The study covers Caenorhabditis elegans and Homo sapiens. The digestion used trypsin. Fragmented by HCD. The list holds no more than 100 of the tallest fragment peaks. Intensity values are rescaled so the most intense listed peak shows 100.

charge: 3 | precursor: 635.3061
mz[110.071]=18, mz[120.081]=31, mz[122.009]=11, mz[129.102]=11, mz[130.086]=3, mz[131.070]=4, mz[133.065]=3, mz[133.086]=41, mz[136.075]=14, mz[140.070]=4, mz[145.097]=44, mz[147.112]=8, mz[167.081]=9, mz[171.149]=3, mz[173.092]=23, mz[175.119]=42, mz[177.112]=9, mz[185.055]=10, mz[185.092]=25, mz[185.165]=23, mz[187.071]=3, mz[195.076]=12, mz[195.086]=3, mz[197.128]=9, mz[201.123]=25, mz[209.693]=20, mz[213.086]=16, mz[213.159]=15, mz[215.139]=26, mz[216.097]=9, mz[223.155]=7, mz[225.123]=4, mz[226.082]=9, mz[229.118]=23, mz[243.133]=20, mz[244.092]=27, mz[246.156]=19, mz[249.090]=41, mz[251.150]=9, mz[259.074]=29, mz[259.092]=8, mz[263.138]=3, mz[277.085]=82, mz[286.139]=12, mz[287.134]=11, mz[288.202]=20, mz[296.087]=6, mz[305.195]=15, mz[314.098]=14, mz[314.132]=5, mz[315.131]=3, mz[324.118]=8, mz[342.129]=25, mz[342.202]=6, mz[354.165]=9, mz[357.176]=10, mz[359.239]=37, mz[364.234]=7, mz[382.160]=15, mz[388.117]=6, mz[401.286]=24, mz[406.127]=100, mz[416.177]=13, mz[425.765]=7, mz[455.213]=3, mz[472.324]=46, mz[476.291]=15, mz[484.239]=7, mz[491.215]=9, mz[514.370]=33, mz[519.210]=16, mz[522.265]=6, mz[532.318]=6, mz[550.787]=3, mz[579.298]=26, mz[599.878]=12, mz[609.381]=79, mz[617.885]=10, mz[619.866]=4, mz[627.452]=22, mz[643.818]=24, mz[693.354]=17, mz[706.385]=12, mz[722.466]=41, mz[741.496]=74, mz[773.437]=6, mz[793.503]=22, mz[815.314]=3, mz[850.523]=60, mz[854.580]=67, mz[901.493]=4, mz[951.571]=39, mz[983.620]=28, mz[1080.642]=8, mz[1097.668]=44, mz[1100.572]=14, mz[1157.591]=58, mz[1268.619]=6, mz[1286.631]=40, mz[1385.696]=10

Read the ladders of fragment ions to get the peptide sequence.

At charge 3+, a precursor m/z of 635.3061 gives a neutral mass of 1902.896 Da.

y series, C-terminal end first, starting from the mass of water plus a proton (19.018):
y1 175.119: +156.101 = R
y2 246.156: +71.037 = A
y3 359.239: +113.083 = L/I
y4 472.324: +113.085 = L/I
y5 609.381: +137.057 = H
y6 722.466: +113.085 = L/I
y7 793.503: +71.037 = A
y8 850.523: +57.020 = G
y9 951.571: +101.048 = T
y10 1100.572: +149.001 = C(+45.99)
y11 1157.591: +57.019 = G
y12 1286.631: +129.040 = E
y13 1385.696: +99.065 = V
Last y -> MH+ (whole peptide): 518.21 = an unresolved gap

Start at 1.007 (a proton) and follow the b series from the N-terminus:
b2 277.085: +276.078 = a gap, perhaps E + M(+15.99)
b3 406.127: +129.042 = E
b4 519.210: +113.083 = L/I

Putting the steps together: {276.078}ELVEGC(mmts)TGALHLLAR. This is not a full sequence. Leu and Ile weigh the same, so both are written L.

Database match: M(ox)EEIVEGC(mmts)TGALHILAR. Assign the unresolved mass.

276.078 = M(ox)E (calculated 276.078)
The peptide's calculated mass is 1902.900 Da.

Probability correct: 0.99
Marked peaks: b3 at 406.127 | b2 at 277.085 | y5 at 609.381 | y8 at 850.523 | y11 at 1157.591 | y4 at 472.324 | y1 at 175.119 | y6 at 722.466 | a2 at 249.090 | y12 at 1286.631 | y9 at 951.571 | y3 at 359.239 | b2-H2O at 259.074 | y11^2 at 579.298 | int(EI-CO) at 215.139 | b3-CH4SO at 342.129 | int(VE-CO) at 201.123 | y12^2 at 643.818 | int(VE) at 229.118 | int(IV-CO) at 185.165 | y7 at 793.503 | int(EI) at 243.133 | y2 at 246.156 | imm. H at 110.071 | y13^2 at 693.354 | b4 at 519.210 | b2-CH4SO at 213.086 | y9^2 at 476.291 | int(IV) at 213.159 | y5^2 at 305.195 | y10 at 1100.572 | int(VEG) at 286.139 | y13 at 1385.696 | int(LH) at 251.150 | a4 at 491.215 | int(EE) at 259.092 | int(LHI) at 364.234 | int(LH-CO) at 223.155 | y8^2 at 425.765 | int(EIV) at 342.202 | y12-H2O at 1268.619 | b3-H2O at 388.117 | int(EI-H2O) at 225.123 | b4-CH4SO at 455.213 | y10^2 at 550.787 | int(EG) at 187.071